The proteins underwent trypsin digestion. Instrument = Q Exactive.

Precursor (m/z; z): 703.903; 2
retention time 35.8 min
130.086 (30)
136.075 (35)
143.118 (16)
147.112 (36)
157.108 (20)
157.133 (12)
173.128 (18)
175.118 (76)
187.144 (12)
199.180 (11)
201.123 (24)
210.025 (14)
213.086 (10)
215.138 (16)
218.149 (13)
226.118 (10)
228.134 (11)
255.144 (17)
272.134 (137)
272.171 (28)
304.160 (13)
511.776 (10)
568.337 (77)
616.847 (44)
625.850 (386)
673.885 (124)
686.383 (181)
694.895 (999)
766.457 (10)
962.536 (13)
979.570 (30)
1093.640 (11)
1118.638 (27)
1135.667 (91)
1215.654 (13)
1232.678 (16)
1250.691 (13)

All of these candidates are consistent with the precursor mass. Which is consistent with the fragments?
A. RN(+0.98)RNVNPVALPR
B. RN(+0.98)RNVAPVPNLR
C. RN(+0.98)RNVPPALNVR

Candidate A.

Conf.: 99%
What each peak is:
* 175.118 = y1
* 272.171 = y2
* 766.457 = y7
* 979.570 = y9
* 1135.667 = y10
* 568.337 = y10^2
* 1250.691 = y11
* 625.850 = y11^2
* 272.134 = b2
* 511.776 = b9^2
* 1232.678 = b11
* 616.847 = b11^2
* 157.108 = y1-H2O
* 255.144 = y2-NH3
* 962.536 = y9-NH3
* 1118.638 = y10-NH3
* 1215.654 = b11-NH3
* 694.895 = prec-H2O^2